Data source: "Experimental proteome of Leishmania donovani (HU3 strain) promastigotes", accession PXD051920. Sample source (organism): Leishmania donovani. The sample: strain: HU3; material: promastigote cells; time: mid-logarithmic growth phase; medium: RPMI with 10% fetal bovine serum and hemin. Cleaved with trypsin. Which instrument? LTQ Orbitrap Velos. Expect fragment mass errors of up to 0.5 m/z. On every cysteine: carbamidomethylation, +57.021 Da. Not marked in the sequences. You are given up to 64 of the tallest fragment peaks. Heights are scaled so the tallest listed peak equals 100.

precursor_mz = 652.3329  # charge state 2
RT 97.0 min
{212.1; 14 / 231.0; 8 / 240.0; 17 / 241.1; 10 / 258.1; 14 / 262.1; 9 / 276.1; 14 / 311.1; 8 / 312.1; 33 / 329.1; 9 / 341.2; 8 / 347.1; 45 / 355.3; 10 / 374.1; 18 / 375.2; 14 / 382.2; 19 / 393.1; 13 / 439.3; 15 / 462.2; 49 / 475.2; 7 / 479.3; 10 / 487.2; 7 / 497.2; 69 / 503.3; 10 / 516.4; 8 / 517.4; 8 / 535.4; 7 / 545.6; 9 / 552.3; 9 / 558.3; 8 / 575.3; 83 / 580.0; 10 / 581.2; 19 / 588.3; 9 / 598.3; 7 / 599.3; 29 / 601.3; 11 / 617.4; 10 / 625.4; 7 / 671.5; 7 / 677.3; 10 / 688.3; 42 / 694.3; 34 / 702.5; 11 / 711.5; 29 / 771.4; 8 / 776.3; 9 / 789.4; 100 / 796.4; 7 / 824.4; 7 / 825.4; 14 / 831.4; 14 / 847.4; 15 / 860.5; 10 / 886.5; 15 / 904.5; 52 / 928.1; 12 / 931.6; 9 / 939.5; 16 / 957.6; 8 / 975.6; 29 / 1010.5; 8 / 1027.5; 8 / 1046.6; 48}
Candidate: QEAADTLLDATR
Confidence in the match: 0.99
Modified residues: none
Chemical formula: C53H90N16O22
Theoretical neutral mass: 1302.6416 Da
Precursor error: +7.4 ppm
Explained intensity: 62%
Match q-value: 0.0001
Peak assignments:
276.1,y2
347.1,y3
462.2,y4
575.3,y5
688.3,y6
789.4,y7
904.5,y8
975.6,y9
1046.6,y10
258.1,b2
329.1,b3
558.3,y5-NH3
671.5,y6-NH3
771.4,y7-H2O
311.1,b3-H2O
312.1,b3-NH3
382.2,b4-H2O
497.2,b5-H2O
598.3,b6-H2O
599.3,b6-NH3
824.4,b8-H2O
825.4,b8-NH3
939.5,b9-H2O
1010.5,b10-H2O
487.2,a5
588.3,y11^2 or a6